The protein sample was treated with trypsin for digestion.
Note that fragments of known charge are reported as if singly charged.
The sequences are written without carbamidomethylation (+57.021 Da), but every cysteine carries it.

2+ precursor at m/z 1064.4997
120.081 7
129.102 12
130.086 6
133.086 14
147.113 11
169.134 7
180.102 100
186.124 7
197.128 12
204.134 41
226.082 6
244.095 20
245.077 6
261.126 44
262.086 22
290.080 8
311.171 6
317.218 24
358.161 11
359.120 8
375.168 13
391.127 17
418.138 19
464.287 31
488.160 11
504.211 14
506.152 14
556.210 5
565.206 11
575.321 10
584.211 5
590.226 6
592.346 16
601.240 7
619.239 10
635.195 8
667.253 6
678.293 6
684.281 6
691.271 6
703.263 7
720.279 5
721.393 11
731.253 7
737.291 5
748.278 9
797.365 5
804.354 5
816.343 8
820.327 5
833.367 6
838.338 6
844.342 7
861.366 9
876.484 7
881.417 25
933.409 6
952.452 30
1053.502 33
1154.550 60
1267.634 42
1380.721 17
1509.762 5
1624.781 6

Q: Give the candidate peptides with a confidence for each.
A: IM[Oxidation]NEDELLTTACEQFLGK
Estimated probability: 99%
Next best: nothing close

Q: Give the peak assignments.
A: 147.113 (y1), 204.134 (y2), 317.218 (y3), 464.287 (y4), 592.346 (y5), 721.393 (y6), 881.417 (y7), 952.452 (y8), 1053.502 (y9), 1154.550 (y10), 1267.634 (y11), 1380.721 (y12), 1509.762 (y13), 1624.781 (y14), 261.126 (b2), 375.168 (b3), 504.211 (b4), 619.239 (b5), 748.278 (b6), 861.366 (b7), 129.102 (y1-H2O), 130.086 (y1-NH3), 186.124 (y2-H2O), 575.321 (y5-NH3), 197.128 (b2-CH4SO), 311.171 (b3-CH4SO), 684.281 (b6-CH4SO), 731.253 (b6-NH3), 797.365 (b7-CH4SO), 844.342 (b7-NH3), 720.279 (a6), 833.367 (a7), 226.082 (NE-H2O internal), 244.095 (NE internal), 245.077 (ED internal), 262.086 (M[Oxidation]N internal), 290.080 (CE internal), 358.161 (DEL internal), 359.120 (NED internal), 391.127 (M[Oxidation]NE internal), 418.138 (CEQ internal), 488.160 (NEDE internal), 506.152 (M[Oxidation]NED internal), 565.206 (CEQF internal), 120.081 (imm F)